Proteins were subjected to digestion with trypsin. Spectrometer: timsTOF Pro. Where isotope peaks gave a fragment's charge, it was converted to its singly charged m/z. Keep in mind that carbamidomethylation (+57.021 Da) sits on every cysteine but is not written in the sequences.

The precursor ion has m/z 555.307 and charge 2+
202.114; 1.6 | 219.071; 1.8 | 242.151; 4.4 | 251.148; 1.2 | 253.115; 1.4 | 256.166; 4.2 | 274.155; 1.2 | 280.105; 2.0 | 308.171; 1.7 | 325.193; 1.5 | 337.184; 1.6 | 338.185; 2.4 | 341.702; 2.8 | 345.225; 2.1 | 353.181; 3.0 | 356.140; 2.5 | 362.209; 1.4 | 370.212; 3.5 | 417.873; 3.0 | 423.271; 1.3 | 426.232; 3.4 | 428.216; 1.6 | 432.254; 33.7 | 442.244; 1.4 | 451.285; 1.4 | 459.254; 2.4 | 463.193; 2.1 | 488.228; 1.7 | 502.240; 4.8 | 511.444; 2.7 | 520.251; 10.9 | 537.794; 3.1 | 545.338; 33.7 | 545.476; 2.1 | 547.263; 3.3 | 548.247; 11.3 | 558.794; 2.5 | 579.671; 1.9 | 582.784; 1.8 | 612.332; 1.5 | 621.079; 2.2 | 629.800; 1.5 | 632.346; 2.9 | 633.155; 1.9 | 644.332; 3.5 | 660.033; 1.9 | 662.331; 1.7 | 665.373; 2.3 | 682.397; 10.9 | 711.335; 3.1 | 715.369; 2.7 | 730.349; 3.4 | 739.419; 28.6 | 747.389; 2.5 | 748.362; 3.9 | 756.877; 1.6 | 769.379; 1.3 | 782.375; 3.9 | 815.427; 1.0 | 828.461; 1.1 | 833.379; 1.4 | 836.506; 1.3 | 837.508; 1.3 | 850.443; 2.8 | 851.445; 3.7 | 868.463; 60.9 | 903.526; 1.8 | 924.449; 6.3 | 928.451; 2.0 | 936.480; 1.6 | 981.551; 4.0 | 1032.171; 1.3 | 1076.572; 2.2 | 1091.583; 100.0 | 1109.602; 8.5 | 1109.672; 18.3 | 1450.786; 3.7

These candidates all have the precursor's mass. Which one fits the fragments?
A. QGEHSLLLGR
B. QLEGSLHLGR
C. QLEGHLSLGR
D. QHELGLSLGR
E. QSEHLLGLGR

C fits best. Counting the matched b and y ions gives 2 for A, 9 for B, 11 for C, 4 for D and 2 for E.

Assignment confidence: secure
Matched peaks: 345.23 = y3 +LGR, 432.25 = y4 +S, 545.34 = y5 +L, 682.40 = y6 +H, 341.70 = y6(2+), 739.42 = y7 +G, 370.21 = y7(2+), 868.46 = y8 +E, 981.55 = y9 +L, 242.15 = b2 +QL, 428.22 = b4 +EG, 665.37 = y6-17, 850.44 = y8-18, 851.45 = y8-17, 353.18 = b3-18, 547.26 = b5-18, 548.25 = b5-17, 747.39 = b7-18, 748.36 = b7-17, 459.25 = b9-18(2+), 1109.60 = parent, 251.15 = HL internal, 308.17 = GHL internal